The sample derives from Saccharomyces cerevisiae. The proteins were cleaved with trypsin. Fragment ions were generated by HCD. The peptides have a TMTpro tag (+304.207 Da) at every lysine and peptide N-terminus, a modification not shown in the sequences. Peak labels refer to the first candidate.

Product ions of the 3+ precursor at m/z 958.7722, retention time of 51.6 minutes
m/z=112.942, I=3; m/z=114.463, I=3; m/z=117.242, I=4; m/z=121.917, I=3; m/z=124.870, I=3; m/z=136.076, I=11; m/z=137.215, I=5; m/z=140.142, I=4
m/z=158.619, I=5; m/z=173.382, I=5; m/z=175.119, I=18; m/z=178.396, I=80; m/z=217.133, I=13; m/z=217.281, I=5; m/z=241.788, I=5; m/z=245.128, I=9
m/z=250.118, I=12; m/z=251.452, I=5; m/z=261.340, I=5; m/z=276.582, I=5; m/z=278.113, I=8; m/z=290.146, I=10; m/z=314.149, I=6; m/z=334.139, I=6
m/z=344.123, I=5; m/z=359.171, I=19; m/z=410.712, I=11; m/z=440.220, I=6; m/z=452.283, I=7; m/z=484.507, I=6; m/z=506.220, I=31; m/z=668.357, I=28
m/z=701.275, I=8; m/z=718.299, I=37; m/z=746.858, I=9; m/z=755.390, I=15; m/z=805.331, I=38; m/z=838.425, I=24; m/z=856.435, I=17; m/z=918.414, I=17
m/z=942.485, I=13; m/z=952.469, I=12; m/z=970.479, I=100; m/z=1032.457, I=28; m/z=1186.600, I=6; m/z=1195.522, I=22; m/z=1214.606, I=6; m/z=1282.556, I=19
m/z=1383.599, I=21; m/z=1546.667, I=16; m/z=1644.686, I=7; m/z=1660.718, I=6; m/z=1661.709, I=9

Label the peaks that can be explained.
175.119 (y1); 290.146 (y2); 506.220 (y4); 718.299 (y6); 805.331 (y7); 918.414 (y8); 1032.457 (y9); 1195.522 (y10); 1282.556 (y11); 1383.599 (y12); 1546.667 (y13); 1660.718 (y14); 452.283 (b1); 668.357 (b3); 755.390 (b4); 856.435 (b5); 970.479 (b6); 1214.606 (b8); 701.275 (y6-NH3); 838.425 (b5-H2O); 952.469 (b6-H2O); 942.485 (a6); 1186.600 (a8); 217.133 (internal PF-CO); 245.128 (internal PF); 250.118 (internal NY-CO); 278.113 (internal NY); 359.171 (internal NPF); 136.076 (immonium Y); 1661.709 (y14+i)

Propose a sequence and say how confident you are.
#1 FTDSTNPFNYTSYNLSPDSEDR [0.99]

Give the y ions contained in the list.
y1, y2, y4, y6, y7, y8, y9, y10, y11, y12, y13 and y14.

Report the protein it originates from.
Chitin synthase 3 complex protein CSI2 (CSI2, Q08054), residues 290 to 311.